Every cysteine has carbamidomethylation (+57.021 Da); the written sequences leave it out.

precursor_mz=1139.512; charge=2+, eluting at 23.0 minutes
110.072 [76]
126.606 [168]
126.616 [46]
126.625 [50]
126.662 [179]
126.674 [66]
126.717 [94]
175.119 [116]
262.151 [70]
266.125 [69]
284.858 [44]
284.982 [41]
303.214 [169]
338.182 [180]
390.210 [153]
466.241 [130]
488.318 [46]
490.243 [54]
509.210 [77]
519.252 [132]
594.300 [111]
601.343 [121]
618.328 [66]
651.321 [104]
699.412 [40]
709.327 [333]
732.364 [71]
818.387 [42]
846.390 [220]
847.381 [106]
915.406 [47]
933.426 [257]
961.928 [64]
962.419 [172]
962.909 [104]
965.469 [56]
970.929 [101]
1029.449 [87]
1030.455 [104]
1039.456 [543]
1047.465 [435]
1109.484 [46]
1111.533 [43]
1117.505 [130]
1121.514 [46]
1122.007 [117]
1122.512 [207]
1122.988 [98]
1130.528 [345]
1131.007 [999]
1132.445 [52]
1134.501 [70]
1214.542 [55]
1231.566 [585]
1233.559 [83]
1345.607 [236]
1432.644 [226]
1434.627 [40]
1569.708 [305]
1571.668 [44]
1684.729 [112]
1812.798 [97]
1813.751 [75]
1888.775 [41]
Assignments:
110.07  Imm-H
175.12  y1
262.15  y2
266.13  int. HQ
338.18  b3
390.21  y3
466.24  b4
509.21  int. HQQD
519.25  y4
594.30  b5
618.33  y5
709.33  b6
732.36  y6
818.39  a7
846.39  b7
915.41  b8-18
933.43  b8
961.93  y17-18^2
962.42  y17-17^2
970.93  y17^2
1029.45  b9-18
1030.46  y9-17
1039.46  y18^2
1047.47  b9
1117.51  y10-17
1131.01  precursor-17^2
1134.50  y10
1345.61  b12
1569.71  y14
1684.73  y15
1812.80  y16
Candidate peptides: {"TVHQQDHSNPSNSNNVEQSR": 0.99}
Mods: none
Intensity explained: 61%
Bond coverage: 16 of 19
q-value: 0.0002
Source protein: UBX domain-containing protein 4 (UBXN4, A0A8V0Z4X3)
Measured neutral mass: 2277.009 Da
Order not fixed by the main ion series: T1-V2, S11-N12, S13-N14

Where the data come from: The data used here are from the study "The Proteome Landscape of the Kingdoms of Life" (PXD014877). Experimental condition: organism: Gallus gallus; fraction: high-pH fraction 7. The protease used was trypsin. Precursors were fragmented using HCD; instrument: Q Exactive.